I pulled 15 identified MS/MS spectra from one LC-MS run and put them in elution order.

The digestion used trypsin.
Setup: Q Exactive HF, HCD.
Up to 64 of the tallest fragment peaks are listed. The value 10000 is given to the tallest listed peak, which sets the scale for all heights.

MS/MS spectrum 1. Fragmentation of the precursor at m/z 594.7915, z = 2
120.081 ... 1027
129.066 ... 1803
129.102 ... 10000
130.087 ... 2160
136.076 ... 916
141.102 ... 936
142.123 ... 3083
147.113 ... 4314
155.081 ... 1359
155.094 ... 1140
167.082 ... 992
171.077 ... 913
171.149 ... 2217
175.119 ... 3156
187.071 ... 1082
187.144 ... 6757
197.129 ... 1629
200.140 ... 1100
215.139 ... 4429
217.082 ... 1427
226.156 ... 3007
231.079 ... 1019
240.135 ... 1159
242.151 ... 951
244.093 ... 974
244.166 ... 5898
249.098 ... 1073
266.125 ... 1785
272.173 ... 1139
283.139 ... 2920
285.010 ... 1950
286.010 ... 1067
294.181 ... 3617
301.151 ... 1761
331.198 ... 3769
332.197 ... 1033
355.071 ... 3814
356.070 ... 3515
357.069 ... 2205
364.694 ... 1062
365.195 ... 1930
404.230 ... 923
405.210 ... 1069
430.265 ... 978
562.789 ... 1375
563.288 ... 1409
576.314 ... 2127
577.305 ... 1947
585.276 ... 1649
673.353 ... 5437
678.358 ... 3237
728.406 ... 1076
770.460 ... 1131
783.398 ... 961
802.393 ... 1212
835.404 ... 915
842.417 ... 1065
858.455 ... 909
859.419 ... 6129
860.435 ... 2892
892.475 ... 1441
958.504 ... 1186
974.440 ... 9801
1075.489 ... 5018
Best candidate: ITDGEGGEVSPK (99%)
Precursor mass error: +1.2 ppm | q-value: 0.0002
Fragment assignments:
- 147.11: y1 +K
- 244.17: y2 +P
- 331.20: y3 +S
- 430.27: y4 +V
- 673.35: y7 +GGE
- 802.39: y8 +E
- 859.42: y9 +G
- 974.44: y10 +D
- 1075.49: y11 +T
- 215.14: b2 +IT
- 129.10: y1-H2O
- 130.09: y1-NH3
- 226.16: y2-H2O
- 197.13: b2-H2O
- 187.14: a2
- 244.09: int GEG

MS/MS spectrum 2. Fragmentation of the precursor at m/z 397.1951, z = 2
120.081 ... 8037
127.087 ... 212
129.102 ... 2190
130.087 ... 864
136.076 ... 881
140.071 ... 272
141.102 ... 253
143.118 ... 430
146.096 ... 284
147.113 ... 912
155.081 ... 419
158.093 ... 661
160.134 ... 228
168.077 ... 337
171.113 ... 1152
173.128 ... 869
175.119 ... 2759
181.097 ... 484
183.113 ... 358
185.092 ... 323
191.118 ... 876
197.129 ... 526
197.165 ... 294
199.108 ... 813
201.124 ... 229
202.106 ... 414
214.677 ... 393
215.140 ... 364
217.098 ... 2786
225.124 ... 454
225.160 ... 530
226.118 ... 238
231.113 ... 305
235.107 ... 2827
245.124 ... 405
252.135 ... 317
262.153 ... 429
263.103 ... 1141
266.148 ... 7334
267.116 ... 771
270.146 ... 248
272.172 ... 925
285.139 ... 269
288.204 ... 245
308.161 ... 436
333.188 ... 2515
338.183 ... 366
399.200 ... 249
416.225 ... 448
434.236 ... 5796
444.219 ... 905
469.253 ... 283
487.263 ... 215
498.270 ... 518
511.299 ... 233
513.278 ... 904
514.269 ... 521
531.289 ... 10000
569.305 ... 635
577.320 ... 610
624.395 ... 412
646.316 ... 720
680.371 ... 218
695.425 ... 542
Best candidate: FDPTASR (99%)
Precursor mass error: -1.2 ppm | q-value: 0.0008
Fragment assignments:
- 175.12: y1 +R
- 262.15: y2 +S
- 333.19: y3 +A
- 434.24: y4 +T
- 531.29: y5 +P
- 266.15: y5++
- 646.32: y6 +D
- 263.10: b2 +FD
- 158.09: y1-NH3
- 245.12: y2-NH3
- 416.23: y4-H2O
- 513.28: y5-H2O
- 235.11: a2
- 171.11: int PT-CO
- 181.10: int PT-H2O
- 199.11: int PT
- 252.14: int PTA-H2O
- 270.15: int PTA
- 120.08: F immonium

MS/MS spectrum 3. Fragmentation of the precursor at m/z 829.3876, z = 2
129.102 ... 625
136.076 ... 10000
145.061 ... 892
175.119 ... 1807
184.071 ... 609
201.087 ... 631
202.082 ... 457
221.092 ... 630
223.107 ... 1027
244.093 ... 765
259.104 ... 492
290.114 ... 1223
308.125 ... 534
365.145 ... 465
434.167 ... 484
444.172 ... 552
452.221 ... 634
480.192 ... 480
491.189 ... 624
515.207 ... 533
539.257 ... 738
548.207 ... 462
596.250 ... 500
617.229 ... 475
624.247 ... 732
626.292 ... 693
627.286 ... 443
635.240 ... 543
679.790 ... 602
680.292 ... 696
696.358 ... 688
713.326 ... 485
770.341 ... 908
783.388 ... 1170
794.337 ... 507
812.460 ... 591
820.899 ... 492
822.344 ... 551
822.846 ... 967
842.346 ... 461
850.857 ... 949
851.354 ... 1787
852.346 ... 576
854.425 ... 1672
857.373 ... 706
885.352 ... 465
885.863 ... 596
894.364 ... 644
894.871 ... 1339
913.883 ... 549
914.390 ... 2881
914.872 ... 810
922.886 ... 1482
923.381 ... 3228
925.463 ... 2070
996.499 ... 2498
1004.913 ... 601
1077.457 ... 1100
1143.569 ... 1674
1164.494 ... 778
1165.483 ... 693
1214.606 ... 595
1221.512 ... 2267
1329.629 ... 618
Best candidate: AEQDAFAAASHQNAAR (99%)
Precursor mass error: +0.1 ppm | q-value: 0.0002
Fragment assignments:
- 175.12: y1 +R
- 696.36: y6
- 783.39: y7 +S
- 854.43: y8 +A
- 925.46: y9 +A
- 996.50: y10 +A
- 1143.57: y11 +F
- 1214.61: y12 +A
- 1329.63: y13 +D
- 201.09: b2 +AE
- 444.17: b4 +QD
- 515.21: b5 +A
- 857.37: b9-H2O
Likely also present: GSYGSGGSSYGSGGGSYGSGGGGGGHGSYGSGSSSGGYR, 4+, precursor 828.84. Ions: b2 145.06, b3 308.13, b4 365.15, y5 539.26, y6 626.29, y7 713.33, y8 770.34, y11 1077.46, y12 1164.49, y13 1221.51

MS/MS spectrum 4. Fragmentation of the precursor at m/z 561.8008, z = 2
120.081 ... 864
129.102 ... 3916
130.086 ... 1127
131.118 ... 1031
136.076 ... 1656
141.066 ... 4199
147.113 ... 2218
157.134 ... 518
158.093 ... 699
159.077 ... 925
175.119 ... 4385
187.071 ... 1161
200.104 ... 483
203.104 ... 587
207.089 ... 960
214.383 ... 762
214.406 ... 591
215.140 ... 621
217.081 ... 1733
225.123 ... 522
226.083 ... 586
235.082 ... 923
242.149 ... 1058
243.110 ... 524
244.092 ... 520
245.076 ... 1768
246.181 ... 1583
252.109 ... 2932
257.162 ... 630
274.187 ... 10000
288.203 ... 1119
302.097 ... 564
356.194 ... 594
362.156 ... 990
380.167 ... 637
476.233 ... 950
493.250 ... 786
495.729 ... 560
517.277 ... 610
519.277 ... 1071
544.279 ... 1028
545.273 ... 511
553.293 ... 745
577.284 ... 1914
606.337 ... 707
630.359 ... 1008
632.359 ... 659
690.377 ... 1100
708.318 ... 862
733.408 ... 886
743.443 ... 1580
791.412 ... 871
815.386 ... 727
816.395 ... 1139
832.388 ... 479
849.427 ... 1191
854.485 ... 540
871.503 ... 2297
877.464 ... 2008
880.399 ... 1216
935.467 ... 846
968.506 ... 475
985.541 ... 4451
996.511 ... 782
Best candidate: HNQLIQDVR (90%)
Precursor mass error: -6.3 ppm | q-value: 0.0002
Fragment assignments:
- 175.12: y1 +R
- 274.19: y2 +V
- 517.28: y4 +QD
- 630.36: y5 +I
- 743.44: y6 +L
- 871.50: y7 +Q
- 985.54: y8 +N
- 252.11: b2 +HN
- 380.17: b3 +Q
- 493.25: b4 +L
- 606.34: b5 +I
- 849.43: b7 +QD
- 158.09: y1-NH3
- 257.16: y2-NH3
- 854.49: y7-NH3
- 968.51: y8-NH3
- 235.08: b2-NH3
- 362.16: b3-H2O
- 476.23: b4-NH3
- 832.39: b7-NH3
- 553.29: precursor-NH3++
- 242.15: int QL
- 243.11: int NQ
- 244.09: int QD
- 356.19: int NQL

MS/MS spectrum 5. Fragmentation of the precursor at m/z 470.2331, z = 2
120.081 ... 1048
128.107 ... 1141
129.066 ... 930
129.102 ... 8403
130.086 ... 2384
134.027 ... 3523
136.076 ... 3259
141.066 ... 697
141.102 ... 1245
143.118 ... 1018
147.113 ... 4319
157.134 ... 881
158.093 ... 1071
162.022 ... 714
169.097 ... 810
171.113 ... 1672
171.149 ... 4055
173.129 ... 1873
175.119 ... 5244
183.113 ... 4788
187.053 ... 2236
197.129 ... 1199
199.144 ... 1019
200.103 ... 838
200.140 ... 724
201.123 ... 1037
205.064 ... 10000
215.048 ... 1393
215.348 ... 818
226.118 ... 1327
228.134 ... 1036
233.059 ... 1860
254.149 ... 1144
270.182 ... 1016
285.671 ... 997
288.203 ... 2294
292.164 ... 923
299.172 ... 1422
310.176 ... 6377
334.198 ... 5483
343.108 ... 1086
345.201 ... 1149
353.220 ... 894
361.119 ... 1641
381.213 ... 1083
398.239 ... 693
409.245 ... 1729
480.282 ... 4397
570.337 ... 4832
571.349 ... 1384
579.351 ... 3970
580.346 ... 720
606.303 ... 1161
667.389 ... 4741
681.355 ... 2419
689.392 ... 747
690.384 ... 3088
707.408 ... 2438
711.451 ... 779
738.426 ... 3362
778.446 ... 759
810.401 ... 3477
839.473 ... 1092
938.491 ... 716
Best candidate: C[+58.0055]AQVAVYK (90%)
Fragment assignments:
- 147.11: y1 +K
- 310.18: y2 +Y
- 409.25: y3 +V
- 480.28: y4 +A
- 579.35: y5 +V
- 707.41: y6 +Q
- 778.45: y7 +A
- 233.06: b2 +C[+58.0055]A
- 361.12: b3 +Q
- 129.10: y1-H2O
- 130.09: y1-NH3
- 292.16: y2-H2O
- 690.38: y6-NH3
- 381.21: y7-NH3++
- 215.05: b2-H2O
- 343.11: b3-H2O
- 134.03: a1
- 205.06: a2
- 270.18: int VAV
- 299.17: int AQV
- 398.24: int QVAV
- 136.08: Y immonium

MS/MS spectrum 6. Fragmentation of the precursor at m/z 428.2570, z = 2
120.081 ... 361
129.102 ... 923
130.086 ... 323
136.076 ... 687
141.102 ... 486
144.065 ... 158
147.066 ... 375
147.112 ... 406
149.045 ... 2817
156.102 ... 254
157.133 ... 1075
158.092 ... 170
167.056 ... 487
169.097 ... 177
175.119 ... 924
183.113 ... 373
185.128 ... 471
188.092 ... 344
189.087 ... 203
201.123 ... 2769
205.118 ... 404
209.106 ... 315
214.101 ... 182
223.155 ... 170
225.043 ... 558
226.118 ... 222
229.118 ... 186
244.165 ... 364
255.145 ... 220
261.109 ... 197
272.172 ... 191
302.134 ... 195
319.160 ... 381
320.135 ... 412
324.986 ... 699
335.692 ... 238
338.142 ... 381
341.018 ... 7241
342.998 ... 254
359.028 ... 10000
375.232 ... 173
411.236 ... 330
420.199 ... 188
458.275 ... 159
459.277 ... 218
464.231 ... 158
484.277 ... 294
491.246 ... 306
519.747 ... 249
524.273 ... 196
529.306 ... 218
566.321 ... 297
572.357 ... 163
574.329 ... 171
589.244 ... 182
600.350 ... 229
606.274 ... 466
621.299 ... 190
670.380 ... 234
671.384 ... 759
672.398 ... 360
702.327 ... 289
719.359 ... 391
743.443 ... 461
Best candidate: AIAASGIPR (90%)
Precursor mass error: +2.4 ppm | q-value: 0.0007
Fragment assignments:
- 175.12: y1 +R
- 272.17: y2 +P
- 529.31: y5 +SGI
- 600.35: y6 +A
- 671.38: y7 +A
- 185.13: b2 +AI
- 158.09: y1-NH3
- 255.15: y2-NH3
- 566.32: b7-H2O
- 157.13: a2

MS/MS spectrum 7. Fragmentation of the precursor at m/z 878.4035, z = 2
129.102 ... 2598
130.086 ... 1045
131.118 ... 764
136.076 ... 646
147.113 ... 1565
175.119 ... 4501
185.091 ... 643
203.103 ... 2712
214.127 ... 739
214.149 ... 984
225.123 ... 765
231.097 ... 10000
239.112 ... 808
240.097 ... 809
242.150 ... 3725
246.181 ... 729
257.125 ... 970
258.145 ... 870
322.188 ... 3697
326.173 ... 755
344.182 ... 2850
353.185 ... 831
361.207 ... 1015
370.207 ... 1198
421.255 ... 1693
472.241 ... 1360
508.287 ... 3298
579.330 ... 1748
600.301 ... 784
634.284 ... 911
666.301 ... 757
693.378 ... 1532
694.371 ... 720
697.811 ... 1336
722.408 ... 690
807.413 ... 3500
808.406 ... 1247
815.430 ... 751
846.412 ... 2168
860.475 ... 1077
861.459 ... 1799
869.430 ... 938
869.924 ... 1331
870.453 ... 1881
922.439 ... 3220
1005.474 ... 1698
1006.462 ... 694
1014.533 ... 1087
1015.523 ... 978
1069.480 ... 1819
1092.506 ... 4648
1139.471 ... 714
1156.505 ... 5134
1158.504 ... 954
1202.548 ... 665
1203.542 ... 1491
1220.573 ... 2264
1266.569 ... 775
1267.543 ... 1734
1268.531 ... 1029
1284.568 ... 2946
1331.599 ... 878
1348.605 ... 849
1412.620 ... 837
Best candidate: TELQQSM[+15.9949]DNNASVFR (99%)
Precursor mass error: +1.8 ppm | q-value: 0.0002
Fragment assignments:
- 175.12: y1 +R
- 322.19: y2 +F
- 421.26: y3 +V
- 508.29: y4 +S
- 579.33: y5 +A
- 693.38: y6 +N
- 807.41: y7 +N
- 922.44: y8 +D
- 1069.48: y9 +M[+15.9949]
- 1156.51: y10 +S
- 1284.57: y11 +Q
- 1412.62: y12 +Q
- 231.10: b2 +TE
- 344.18: b3 +L
- 472.24: b4 +Q
- 600.30: b5 +Q
- 1005.47: y9-CH4SO
- 1092.51: y10-CH4SO
- 1139.47: y10-NH3
- 1220.57: y11-CH4SO
- 1266.57: y11-H2O
- 1267.54: y11-NH3
- 697.81: y12-H2O++
- 326.17: b3-H2O
- 203.10: a2
- 242.15: int LQ
- 257.13: int QQ
- 258.15: int ASV
- 370.21: int LQQ

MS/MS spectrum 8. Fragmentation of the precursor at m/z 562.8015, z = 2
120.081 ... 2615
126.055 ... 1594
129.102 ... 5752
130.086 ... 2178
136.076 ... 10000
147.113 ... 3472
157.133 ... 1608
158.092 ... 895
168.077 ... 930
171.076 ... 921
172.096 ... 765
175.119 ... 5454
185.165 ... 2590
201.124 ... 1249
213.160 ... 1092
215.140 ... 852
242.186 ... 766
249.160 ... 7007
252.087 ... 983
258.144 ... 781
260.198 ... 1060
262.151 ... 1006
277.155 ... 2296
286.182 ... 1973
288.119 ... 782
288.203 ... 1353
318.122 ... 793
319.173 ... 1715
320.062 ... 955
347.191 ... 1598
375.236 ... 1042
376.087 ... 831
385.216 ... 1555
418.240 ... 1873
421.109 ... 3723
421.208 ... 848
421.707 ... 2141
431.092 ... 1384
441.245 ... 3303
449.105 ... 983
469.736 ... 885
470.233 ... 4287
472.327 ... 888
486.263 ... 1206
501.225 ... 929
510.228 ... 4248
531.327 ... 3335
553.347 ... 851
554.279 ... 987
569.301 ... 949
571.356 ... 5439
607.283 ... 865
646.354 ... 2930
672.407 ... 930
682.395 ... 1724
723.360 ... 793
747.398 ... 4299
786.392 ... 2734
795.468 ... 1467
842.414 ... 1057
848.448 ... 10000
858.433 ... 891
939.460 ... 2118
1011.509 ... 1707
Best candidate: LYTTDLVSGR (99%)
Precursor mass error: +1.0 ppm | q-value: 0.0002
Fragment assignments:
- 175.12: y1 +R
- 319.17: y3 +SG
- 418.24: y4 +V
- 531.33: y5 +L
- 646.35: y6 +D
- 747.40: y7 +T
- 848.45: y8 +T
- 1011.51: y9 +Y
- 277.16: b2 +LY
- 158.09: y1-NH3
- 249.16: a2
- 136.08: Y immonium

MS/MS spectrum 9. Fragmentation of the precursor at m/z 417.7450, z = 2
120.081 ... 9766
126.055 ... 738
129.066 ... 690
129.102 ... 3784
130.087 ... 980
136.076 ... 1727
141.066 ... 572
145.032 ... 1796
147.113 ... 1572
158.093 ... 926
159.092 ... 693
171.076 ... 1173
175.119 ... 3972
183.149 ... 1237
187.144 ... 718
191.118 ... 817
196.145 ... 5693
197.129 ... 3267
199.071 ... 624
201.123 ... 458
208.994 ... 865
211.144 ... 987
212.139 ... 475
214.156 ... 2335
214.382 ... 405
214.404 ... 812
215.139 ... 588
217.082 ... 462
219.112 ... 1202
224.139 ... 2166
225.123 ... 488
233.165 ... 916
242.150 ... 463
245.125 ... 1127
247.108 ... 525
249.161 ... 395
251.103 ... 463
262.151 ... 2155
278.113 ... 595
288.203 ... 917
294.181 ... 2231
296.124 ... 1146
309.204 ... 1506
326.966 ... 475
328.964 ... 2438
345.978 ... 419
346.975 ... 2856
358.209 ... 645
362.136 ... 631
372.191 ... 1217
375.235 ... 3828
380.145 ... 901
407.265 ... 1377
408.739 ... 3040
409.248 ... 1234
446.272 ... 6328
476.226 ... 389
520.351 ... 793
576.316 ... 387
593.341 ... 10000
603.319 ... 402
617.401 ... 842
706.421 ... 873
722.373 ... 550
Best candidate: QLFALSR (99%)
Precursor mass error: -0.6 ppm | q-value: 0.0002
Fragment assignments:
- 175.12: y1 +R
- 262.15: y2 +S
- 375.24: y3 +L
- 446.27: y4 +A
- 593.34: y5 +F
- 706.42: y6 +L
- 242.15: b2 +QL
- 158.09: y1-NH3
- 245.13: y2-NH3
- 358.21: y3-NH3
- 576.32: y5-NH3
- 224.14: b2-H2O
- 225.12: b2-NH3
- 372.19: b3-NH3
- 214.16: a2
- 408.74: precursor-H2O++
- 191.12: int FA-CO
- 201.12: int LS
- 219.11: int FA
- 120.08: F immonium

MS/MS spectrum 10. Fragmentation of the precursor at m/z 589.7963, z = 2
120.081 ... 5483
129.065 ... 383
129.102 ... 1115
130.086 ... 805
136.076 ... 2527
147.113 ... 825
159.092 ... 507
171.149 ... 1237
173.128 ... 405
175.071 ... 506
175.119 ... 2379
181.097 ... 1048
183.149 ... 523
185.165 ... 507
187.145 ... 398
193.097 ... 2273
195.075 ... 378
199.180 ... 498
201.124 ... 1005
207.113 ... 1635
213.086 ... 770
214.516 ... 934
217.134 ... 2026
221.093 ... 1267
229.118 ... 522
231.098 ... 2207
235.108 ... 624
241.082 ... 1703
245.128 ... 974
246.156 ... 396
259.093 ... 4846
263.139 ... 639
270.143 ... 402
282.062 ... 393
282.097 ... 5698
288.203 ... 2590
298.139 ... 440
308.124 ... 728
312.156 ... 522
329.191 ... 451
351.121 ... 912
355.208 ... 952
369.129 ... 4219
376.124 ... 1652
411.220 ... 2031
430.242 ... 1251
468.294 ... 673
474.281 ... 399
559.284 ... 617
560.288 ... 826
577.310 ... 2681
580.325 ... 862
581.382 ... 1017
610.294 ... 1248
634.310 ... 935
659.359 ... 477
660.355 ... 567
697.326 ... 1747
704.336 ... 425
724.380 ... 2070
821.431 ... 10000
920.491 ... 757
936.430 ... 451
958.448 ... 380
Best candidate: EEVPFFTGPR (99%)
Precursor mass error: +1.1 ppm | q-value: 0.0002
Fragment assignments:
- 175.12: y1 +R
- 329.19: y3 +GP
- 430.24: y4 +T
- 577.31: y5 +F
- 724.38: y6 +F
- 821.43: y7 +P
- 411.22: y7++
- 920.49: y8 +V
- 259.09: b2 +EE
- 560.29: y5-NH3
- 241.08: b2-H2O
- 231.10: a2
- 201.12: int EV-CO
- 217.13: int PF-CO
- 229.12: int EV
- 245.13: int PF
- 120.08: F immonium

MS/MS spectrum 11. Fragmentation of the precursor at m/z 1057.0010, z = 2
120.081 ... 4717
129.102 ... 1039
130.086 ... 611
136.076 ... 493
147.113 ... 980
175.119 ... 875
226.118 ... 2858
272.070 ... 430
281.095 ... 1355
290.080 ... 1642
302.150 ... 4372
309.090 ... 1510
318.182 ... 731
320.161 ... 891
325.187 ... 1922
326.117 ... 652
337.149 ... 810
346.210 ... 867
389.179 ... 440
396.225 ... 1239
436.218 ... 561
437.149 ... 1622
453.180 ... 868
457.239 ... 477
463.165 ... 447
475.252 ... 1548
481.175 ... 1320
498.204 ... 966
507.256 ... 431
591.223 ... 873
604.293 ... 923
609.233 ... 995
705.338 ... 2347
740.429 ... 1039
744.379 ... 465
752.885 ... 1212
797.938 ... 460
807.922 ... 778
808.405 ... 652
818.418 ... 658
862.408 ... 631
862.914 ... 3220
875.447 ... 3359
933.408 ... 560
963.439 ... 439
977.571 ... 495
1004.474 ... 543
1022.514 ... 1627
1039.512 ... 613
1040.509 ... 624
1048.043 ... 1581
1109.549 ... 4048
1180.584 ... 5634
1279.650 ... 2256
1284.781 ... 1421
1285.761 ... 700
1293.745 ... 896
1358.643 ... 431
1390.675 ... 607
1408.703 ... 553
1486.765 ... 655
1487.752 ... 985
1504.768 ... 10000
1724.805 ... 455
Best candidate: ATFC[+58.0055]QPQVASFGLTEEQAK (90%)
Fragment assignments:
- 147.11: y1 +K
- 346.21: y3 +QA
- 475.25: y4 +E
- 604.29: y5 +E
- 705.34: y6 +T
- 818.42: y7 +L
- 875.45: y8 +G
- 1022.51: y9 +F
- 1109.55: y10 +S
- 1180.58: y11 +A
- 1279.65: y12 +V
- 1504.77: y14 +PQ
- 752.89: y14++
- 320.16: b3 +ATF
- 481.18: b4 +C[+58.0055]
- 609.23: b5 +Q
- 933.41: b8 +PQV
- 129.10: y1-H2O
- 130.09: y1-NH3
- 457.24: y4-H2O
- 1390.68: y13-NH3
- 1486.77: y14-H2O
- 1487.75: y14-NH3
- 744.38: y14-NH3++
- 808.41: y15-NH3++
- 302.15: b3-H2O
- 463.17: b4-H2O
- 591.22: b5-H2O
- 453.18: a4
- 226.12: int QP
- 281.10: int FC[+58.0055]-CO
- 290.08: int C[+58.0055]Q
- 309.09: int FC[+58.0055]
- 318.18: int FGL
- 325.19: int PQV
- 396.23: int PQVA
- 437.15: int FC[+58.0055]Q
- 120.08: F immonium

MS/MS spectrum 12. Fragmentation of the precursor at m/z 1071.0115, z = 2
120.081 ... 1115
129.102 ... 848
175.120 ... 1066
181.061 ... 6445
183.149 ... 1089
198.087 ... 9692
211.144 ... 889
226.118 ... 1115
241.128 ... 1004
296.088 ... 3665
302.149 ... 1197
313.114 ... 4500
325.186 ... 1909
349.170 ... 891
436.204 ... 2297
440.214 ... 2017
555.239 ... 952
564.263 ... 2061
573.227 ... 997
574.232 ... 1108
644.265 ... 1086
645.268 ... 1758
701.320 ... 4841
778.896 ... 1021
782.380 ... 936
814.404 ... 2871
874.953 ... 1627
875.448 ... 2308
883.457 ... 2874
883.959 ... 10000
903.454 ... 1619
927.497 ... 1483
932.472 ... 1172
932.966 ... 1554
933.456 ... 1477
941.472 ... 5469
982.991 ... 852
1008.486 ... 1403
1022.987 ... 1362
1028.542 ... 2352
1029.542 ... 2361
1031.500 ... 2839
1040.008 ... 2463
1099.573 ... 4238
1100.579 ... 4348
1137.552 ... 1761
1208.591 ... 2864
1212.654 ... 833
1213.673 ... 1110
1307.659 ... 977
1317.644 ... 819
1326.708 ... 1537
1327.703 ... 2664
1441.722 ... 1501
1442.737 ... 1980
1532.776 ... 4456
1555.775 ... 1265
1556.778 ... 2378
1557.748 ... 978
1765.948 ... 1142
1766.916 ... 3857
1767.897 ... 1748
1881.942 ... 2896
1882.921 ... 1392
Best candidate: ATFC[+58.0055]QPQVASFGLTEEQAR (90%)
Fragment assignments:
- 175.12: y1 +R
- 903.45: y8
- 1137.55: y10 +SF
- 1208.59: y11 +A
- 1307.66: y12 +V
- 1532.78: y14 +PQ
- 302.15: b3-H2O
- 120.08: F immonium

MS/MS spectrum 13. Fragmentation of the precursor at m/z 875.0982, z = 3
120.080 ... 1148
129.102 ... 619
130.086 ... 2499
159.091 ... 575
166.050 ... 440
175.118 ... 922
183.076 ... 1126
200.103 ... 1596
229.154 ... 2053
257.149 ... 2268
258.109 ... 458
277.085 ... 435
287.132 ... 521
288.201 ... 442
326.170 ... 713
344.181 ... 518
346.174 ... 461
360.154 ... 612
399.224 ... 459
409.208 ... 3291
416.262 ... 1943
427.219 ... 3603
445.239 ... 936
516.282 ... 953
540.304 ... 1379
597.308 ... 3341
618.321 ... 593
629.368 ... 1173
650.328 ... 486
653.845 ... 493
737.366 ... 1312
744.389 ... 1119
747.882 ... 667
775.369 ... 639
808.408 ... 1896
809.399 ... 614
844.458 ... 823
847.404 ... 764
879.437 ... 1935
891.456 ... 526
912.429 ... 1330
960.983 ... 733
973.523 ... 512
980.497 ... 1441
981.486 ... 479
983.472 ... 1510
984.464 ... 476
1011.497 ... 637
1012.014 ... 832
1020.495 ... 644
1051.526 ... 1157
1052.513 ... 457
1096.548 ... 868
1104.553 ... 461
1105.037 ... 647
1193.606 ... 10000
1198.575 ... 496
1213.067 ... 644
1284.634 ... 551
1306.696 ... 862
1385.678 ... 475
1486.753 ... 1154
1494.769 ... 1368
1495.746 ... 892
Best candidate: AQSEWTSFTVTTSSHELINEISR (90%)
Precursor mass error: +6.3 ppm | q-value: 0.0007
Fragment assignments:
- 175.12: y1 +R
- 618.32: y5
- 973.52: y8 +ELI
- 1284.63: y11 +SSH
- 1385.68: y12 +T
- 1486.75: y13 +T
- 960.98: y17++
- 1011.50: y18++ +T
- 1104.55: y19++ +W
- 200.10: b2 +AQ
- 287.13: b3 +S
- 183.08: b2-NH3
- 120.08: F immonium
- 159.09: W immonium

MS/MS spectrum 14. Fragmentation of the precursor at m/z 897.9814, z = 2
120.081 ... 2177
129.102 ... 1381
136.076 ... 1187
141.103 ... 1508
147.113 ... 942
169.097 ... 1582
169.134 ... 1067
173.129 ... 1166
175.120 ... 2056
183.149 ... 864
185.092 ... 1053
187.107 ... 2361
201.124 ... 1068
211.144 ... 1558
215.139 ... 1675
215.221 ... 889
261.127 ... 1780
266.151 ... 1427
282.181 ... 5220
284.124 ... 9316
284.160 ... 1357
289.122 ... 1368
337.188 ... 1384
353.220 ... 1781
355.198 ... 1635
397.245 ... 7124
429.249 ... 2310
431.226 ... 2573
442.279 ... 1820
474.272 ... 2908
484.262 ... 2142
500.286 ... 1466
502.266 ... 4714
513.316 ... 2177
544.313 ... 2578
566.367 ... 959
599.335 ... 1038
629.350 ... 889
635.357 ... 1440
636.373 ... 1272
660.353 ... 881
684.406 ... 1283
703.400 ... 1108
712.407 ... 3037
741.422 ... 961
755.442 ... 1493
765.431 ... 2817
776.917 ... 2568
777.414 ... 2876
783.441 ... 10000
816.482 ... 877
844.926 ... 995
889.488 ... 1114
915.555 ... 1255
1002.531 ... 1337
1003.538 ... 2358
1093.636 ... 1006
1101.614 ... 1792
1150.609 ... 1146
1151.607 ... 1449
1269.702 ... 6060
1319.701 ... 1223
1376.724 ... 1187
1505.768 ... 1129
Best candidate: ELPADPAGEVINTLVEK (90%)
Precursor mass error: +4.0 ppm | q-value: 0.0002
Fragment assignments:
- 147.11: y1 +K
- 703.40: y6
- 816.48: y7 +I
- 915.56: y8 +V
- 1101.61: y10 +GE
- 1269.70: y12 +PA
- 635.36: y12++
- 776.92: y15++ +PAD
- 129.10: y1-H2O
- 215.14: a2
- 777.41: y15++ 13C

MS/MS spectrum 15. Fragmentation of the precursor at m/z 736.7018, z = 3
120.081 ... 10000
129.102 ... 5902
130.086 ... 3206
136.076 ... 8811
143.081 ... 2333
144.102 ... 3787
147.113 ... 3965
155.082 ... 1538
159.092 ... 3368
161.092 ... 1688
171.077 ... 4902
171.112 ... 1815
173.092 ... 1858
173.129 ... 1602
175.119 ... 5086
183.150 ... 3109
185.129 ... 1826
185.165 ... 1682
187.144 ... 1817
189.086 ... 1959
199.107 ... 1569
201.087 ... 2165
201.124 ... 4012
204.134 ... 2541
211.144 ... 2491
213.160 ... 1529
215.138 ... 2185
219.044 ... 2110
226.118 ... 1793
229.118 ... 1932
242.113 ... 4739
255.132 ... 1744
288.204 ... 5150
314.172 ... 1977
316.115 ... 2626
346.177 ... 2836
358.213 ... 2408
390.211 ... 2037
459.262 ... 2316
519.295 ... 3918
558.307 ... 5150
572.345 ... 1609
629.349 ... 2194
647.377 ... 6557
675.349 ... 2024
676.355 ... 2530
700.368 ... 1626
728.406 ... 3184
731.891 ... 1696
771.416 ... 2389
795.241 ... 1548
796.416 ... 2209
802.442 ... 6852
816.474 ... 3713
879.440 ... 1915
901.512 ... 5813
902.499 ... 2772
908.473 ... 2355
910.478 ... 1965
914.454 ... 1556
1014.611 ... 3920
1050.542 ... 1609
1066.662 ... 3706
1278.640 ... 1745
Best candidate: STAEDIELALDAAHAAAPAWGK (99%)
Precursor mass error: -1.0 ppm | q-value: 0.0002
Fragment assignments:
- 147.11: y1 +K
- 204.13: y2 +G
- 390.21: y3 +W
- 558.31: y5 +PA
- 629.35: y6 +A
- 700.37: y7 +A
- 771.42: y8 +A
- 908.47: y9 +H
- 1050.54: y11 +AA
- 1278.64: y13 +LD
- 675.35: y14++ +A
- 731.89: y15++ +L
- 796.42: y16++ +E
- 910.48: y18++ +DI
- 189.09: b2 +ST
- 129.10: y1-H2O
- 130.09: y1-NH3
- 171.08: b2-H2O
- 242.11: b3-H2O
- 161.09: a2
- 314.17: int ELA
- 316.12: int AED
- 159.09: W immonium